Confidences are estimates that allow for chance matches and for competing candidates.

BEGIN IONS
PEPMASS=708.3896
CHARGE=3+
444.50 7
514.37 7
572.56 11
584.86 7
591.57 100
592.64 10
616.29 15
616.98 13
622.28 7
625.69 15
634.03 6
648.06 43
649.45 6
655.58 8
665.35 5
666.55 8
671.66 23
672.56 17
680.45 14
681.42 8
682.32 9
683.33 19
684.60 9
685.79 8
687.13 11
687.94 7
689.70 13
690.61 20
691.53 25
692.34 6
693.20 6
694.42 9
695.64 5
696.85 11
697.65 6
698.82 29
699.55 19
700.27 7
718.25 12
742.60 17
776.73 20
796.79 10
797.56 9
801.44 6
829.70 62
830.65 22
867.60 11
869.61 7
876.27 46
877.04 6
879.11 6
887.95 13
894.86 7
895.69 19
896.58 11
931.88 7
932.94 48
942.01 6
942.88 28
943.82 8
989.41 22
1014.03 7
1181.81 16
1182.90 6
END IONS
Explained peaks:
y4	444.50
y5 +Q	572.56
y6 +V	671.66
y7 +A	742.60
y8 +S	829.70
y9 +I	942.88
b6	683.33
b8 +LV	895.69
b11 +TNA	1181.81
b11++	591.57
b12++ +I	648.06
b13++ +S	691.53
b15++ +AV	776.73
b17++ +QA	876.27
b18++ +I	932.94
b19++ +L	989.41
b14-H2O++	718.25
a6 or y13-H2O++	655.58
y8 iso1	830.65
b8 iso1	896.58
y9 iso1	943.82
b11 iso1	1182.90
Match: [+42.0106]-M[+15.9949]DAHLGLVTNAISAVQAILK 99%
Modifications: acetylation on the N-terminus and oxidation on M1
Matched intensity: 58%
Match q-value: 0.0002
Neutral mass: 2122.147 Da
Order not fixed by the main ion series: M1-G6, L7-V8, T9-A11

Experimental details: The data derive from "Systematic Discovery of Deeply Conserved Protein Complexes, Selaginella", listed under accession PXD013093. The sample derives from Selaginella moellendorffii. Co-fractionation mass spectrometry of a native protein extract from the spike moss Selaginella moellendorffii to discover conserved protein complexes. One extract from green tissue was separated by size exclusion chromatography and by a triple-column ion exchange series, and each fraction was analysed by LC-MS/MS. Experimental condition: run type: fraction series; material: green tissue; extract: native protein extract, size exclusion chromatography; fraction: SEC fraction 23. Digestion of the proteins employed trypsin. Measurements were performed with Orbitrap Fusion Lumos as the instrument. Fragment m/z values are accurate only to about 0.5.